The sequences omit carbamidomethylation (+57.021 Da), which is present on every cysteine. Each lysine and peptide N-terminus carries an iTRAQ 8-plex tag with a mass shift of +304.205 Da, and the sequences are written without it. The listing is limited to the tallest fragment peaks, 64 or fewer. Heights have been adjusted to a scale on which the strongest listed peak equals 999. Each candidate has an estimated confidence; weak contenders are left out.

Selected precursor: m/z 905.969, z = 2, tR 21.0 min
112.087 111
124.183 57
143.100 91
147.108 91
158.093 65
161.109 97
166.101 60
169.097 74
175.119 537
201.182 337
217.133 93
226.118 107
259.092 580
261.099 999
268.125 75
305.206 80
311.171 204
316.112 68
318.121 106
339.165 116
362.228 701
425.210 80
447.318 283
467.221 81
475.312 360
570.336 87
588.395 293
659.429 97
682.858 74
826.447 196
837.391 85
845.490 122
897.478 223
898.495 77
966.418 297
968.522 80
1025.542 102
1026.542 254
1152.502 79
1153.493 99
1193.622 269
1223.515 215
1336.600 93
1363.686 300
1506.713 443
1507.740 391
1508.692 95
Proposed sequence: GILAADESVGTM(ox)GNR (40%); or GILAADESTGTMANR (35%)
Neutral mass: 1809.923 Da
Identified fragments (first sequence): 112.09 (immonium R-NH3), 158.09 (y(1)-NH3), 175.12 (y(1)), 305.21 (cleaved tag), 316.11 (ADE internal), 362.23 (b(1)), 447.32 (a(2)), 475.31 (b(2)), 588.40 (b(3)), 659.43 (b(4)), 837.39 (y(8)), 845.49 (b(6)), 966.42 (y(9)), 1152.50 (y(11)), 1223.52 (y(12)), 1336.60 (y(13))

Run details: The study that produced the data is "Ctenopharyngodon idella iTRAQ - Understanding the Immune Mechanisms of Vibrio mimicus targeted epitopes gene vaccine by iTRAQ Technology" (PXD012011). Source organism: Ctenopharyngodon idella. The protein sample was treated with trypsin for digestion. Mass spectrometer used: Q Exactive.